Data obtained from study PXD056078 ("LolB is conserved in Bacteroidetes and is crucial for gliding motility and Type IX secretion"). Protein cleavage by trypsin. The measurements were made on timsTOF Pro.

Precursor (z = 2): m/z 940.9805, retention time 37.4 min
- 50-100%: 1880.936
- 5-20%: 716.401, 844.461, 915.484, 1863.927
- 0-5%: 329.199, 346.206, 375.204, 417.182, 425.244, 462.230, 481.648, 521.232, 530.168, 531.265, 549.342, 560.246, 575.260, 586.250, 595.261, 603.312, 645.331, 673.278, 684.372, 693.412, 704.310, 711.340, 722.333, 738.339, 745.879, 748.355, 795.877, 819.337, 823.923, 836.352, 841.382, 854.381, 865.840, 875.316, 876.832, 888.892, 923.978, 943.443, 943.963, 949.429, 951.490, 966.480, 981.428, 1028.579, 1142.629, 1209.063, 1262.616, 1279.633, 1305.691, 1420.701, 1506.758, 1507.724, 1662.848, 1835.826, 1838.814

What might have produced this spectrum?
* AFGVSNYNIAQIQEAQK (high, 99%)

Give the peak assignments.
346.21 = y3+; 375.20 = b4+; 462.23 = b5+; 603.31 = y5+; 716.40 = y6+; 836.35 = b8-NH3+; 844.46 = y7+; 915.48 = y8+; 949.43 = b9-NH3+; 966.48 = b9+; 1028.58 = y9+; 1142.63 = y10+; 1305.69 = y11+; 1506.76 = y13+; 1662.85 = y15+

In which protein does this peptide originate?
Predicted oxidoreductase (SAMN05444388_102144, A0A1M5ILV3), residues 168 to 184.

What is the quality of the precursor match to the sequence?
theoretical_mz=940.9787; error=+1.9 ppm.

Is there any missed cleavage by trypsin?
None were missed.